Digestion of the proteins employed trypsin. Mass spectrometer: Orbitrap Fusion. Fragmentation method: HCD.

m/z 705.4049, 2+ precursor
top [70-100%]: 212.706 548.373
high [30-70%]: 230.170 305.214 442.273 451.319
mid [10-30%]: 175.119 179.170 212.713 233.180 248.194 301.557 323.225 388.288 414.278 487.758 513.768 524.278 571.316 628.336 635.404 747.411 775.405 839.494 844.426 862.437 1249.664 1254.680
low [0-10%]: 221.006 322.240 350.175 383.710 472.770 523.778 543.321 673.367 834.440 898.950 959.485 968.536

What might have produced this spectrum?
[+304.2071]-HEGFSPK[+304.2071]
Match probability: 0.99

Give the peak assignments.
ion	m/z
y2	548.373
b1	442.273
y1	451.319
cleaved tag	305.214
b2	571.316
a4	747.411
a1	414.278
b4	775.405
b5-H2O	844.426
y3	635.404
b5	862.437
b3	628.336
y5	839.494
a2	543.321
y6	968.536
a5	834.440
b6	959.485

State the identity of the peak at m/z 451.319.
For m/z 451.319, the assignment is y1: the last residue (K), charge 1+.

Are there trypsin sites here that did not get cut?
Zero missed sites.

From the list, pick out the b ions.
b1, b2, b3, b4, b5 and b6.